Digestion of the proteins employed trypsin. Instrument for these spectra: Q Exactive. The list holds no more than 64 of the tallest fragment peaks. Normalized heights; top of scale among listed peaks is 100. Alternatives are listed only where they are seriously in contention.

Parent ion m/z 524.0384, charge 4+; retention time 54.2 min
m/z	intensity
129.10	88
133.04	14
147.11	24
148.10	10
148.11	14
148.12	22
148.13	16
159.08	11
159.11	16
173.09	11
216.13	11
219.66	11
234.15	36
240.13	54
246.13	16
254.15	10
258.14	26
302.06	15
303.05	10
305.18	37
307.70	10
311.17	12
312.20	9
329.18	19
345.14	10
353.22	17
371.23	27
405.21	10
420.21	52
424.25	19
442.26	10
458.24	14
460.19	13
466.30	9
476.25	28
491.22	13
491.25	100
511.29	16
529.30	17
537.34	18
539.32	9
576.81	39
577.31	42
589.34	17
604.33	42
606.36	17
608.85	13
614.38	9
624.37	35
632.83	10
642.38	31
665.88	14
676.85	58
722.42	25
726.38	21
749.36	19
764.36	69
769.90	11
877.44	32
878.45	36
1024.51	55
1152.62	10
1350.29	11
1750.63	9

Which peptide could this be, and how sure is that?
{"EKIIASVAEKFIC(+57.02)IADASK": "almost certain, 99%"}

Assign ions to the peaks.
[(129.10, "y1-H2O"), (133.04, "imm. C(cam)"), (147.11, "y1"), (159.08, "int(AS)"), (216.13, "y2-H2O"), (234.15, "y2"), (240.13, "b2-H2O"), (246.13, "y5 2+"), (258.14, "b2"), (305.18, "y3"), (311.17, "int(AEK-H2O)"), (329.18, "int(AEK)"), (345.14, "int(ADAS)"), (353.22, "b3-H2O"), (371.23, "b3"), (405.21, "int(EKF)"), (420.21, "y4"), (458.24, "int(IC(+57.02)IA)"), (460.19, "int(C(+57.02)IAD)"), (466.30, "b4-H2O"), (476.25, "int(AEKF)"), (491.25, "y5"), (537.34, "b5-H2O"), (576.81, "y10 2+"), (577.31, "y10 2+ M+1"), (604.33, "y6"), (608.85, "b11 2+"), (614.38, "a6"), (624.37, "b6-H2O"), (642.38, "b6"), (676.85, "y12 2+"), (726.38, "y13 2+"), (764.36, "y7"), (769.90, "y14 2+"), (877.44, "y8"), (878.45, "y8 M+1"), (1024.51, "y9"), (1152.62, "y10")]

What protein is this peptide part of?
Ribose-5-phosphate isomerase A (rpiA, P0A7Z2), residues 103 to 121.

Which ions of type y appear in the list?
y1, y2, y3, y4, y5, y6, y7, y8, y9, y10, y12, y13 and y14.

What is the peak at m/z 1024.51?
m/z 1024.51 corresponds to y9, i.e. the last 9 residues (FICIADASK), charge 1+.

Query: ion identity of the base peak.
The signal at m/z 491.25 is annotated y5: the last 5 residues (ADASK), charge 1+.